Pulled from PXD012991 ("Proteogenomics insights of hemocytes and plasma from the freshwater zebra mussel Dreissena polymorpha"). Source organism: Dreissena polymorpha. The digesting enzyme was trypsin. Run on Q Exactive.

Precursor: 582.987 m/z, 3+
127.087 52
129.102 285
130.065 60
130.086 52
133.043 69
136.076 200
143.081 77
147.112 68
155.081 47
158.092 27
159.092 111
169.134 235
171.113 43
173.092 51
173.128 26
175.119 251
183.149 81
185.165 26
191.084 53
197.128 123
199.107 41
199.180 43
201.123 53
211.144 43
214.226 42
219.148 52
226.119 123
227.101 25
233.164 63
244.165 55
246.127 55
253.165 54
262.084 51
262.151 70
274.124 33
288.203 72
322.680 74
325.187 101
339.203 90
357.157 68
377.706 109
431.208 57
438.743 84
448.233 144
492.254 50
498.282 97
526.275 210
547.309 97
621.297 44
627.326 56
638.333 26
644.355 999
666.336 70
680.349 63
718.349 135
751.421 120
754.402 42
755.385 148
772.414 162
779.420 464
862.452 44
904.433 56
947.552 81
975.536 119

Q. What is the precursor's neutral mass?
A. M = (m/z − 1.00728) × 3 = 1745.939 Da.

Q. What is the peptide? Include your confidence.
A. LGAFHPGVPVQPVC(cam)LR
Estimated probability: 99%

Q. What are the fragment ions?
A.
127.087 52 internal PG-CO
129.102 285 ?
130.065 60 ?
130.086 52 ?
133.043 69 Imm-C(cam)
136.076 200 ?
143.081 77 ?
147.112 68 ?
155.081 47 internal PG
158.092 27 y1-NH3
159.092 111 ?
169.134 235 internal VP-CO
171.113 43 b2
173.092 51 ?
173.128 26 ?
175.119 251 y1
183.149 81 ?
185.165 26 ?
191.084 53 ?
197.128 123 internal VP
199.107 41 ?
199.180 43 ?
201.123 53 ?
211.144 43 ?
214.226 42 ?
219.148 52 ?
226.119 123 internal QP
227.101 25 ?
233.164 63 ?
244.165 55 ?
246.127 55 internal C(cam)L-CO
253.165 54 ?
262.084 51 ?
262.151 70 ?
274.124 33 internal C(cam)L
288.203 72 y2
322.680 74 y5 2+
325.187 101 internal PVQ
339.203 90 ?
357.157 68 internal PVC(cam)
377.706 109 ?
431.208 57 y3-NH3
438.743 84 b9 2+
448.233 144 y3
492.254 50 ?
498.282 97 a5
526.275 210 b5
547.309 97 ?
621.297 44 ?
627.326 56 y5-NH3
638.333 26 ?
644.355 999 y5
666.336 70 ?
680.349 63 b7
718.349 135 ?
751.421 120 a8
754.402 42 ?
755.385 148 y6-NH3
772.414 162 y6
779.420 464 b8
862.452 44 ?
904.433 56 ?
947.552 81 a10
975.536 119 b10